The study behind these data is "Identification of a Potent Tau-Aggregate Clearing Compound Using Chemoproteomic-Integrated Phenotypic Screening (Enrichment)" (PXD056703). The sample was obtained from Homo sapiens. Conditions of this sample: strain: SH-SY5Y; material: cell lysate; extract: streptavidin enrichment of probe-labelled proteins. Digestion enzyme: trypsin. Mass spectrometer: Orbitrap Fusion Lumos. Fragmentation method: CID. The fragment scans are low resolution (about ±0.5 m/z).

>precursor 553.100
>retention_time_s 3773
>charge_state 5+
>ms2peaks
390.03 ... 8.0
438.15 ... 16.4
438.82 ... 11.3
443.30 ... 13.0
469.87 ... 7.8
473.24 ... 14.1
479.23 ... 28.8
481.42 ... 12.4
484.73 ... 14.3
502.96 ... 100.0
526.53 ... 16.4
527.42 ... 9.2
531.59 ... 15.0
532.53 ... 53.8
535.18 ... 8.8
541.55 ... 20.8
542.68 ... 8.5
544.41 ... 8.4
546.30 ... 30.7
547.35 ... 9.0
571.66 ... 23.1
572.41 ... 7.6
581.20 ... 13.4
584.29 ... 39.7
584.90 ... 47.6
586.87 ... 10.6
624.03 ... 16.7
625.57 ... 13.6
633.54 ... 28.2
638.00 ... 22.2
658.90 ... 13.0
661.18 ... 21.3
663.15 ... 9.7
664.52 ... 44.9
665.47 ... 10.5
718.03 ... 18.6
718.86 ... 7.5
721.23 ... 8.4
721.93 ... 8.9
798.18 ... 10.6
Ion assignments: y6^2 502.96 | y7^2 584.29 | y8^2 664.52 | b9^2 625.57 | b10^2 661.18 | b11^2 718.03 | b12^2 798.18 | b12^3 532.53
Best match: LTGIK[TMT6plex]HELQANC[Carbamidomethyl]YEEVK[TMT6plex]DR (confidence 0.80)